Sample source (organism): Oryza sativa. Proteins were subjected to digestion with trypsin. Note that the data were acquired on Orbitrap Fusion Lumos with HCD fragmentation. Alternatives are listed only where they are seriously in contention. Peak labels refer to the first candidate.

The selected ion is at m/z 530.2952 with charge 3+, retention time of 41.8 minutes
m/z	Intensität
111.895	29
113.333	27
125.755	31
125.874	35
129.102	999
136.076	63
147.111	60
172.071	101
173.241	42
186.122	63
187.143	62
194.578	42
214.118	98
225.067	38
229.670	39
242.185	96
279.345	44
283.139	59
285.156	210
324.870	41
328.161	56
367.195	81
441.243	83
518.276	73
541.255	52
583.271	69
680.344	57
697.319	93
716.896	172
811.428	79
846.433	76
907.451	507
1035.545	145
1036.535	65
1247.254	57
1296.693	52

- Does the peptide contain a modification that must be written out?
  Yes: carbamidomethylation on the N-terminus.

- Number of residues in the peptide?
  Length: 14 residues.

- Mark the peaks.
  147.11 y1 +K, 367.20 y3 +YG, 583.27 y5 +SE, 697.32 y6 +N, 907.45 y8 +PL, 1035.55 y9 +K, 518.28 y9(2+), 716.90 y13(2+), 214.12 b2 +(+57.02)-VG, 328.16 b3 +N, 441.24 b4 +L, 129.10 a1, 186.12 a2, 172.07 int(GN), 242.19 int(LK), 285.16 int(GNL), 136.08 imm(Y)

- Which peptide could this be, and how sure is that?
  (+57.02)-VGNLLKPLNSEYGK
Assignment confidence: 0.85

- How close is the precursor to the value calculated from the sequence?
  The computed m/z is 530.2946; the error is therefore +1.1 ppm.

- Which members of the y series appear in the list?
  y1, y3, y5, y6, y8, y9 and y13.